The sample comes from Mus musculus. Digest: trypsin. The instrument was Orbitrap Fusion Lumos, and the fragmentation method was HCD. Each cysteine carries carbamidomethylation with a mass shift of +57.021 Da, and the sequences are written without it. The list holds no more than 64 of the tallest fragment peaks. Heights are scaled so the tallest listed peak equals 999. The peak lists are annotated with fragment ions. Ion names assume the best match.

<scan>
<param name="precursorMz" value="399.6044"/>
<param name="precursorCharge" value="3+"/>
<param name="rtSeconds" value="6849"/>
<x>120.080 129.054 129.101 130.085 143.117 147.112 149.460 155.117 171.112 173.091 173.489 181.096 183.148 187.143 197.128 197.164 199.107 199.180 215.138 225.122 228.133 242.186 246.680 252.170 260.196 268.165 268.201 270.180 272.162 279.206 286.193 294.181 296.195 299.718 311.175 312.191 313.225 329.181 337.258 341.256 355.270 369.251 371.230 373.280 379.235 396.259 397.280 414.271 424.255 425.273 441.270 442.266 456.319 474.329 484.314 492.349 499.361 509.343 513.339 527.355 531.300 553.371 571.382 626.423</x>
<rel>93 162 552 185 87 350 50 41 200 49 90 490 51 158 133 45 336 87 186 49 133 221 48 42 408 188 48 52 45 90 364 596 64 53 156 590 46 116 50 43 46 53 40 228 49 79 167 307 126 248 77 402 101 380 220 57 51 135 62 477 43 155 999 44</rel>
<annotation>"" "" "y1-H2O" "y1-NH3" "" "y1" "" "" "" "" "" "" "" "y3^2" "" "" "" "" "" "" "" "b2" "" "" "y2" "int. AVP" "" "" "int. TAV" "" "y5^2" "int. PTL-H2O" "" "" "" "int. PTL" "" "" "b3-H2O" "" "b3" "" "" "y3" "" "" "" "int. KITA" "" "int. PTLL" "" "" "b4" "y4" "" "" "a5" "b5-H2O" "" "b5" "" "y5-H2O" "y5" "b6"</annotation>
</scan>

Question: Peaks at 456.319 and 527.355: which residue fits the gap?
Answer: The difference is 71.036, which corresponds to alanine (A), residue mass 71.037.

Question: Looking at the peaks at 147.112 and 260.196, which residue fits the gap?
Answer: With a residue mass of 113.084, leucine or isoleucine (L/I) matches the gap of 113.084.

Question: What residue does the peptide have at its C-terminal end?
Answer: Residue: lysine (K).

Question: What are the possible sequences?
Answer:
1. LKITAVPTLLK [99%]

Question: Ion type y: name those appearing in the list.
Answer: y1, y2, y3, y4 and y5.

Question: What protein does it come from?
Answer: Thioredoxin domain-containing protein 17 (Txndc17, Q9CQM5), residues 88 to 98.

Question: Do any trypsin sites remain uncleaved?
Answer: 1 in total, after K2.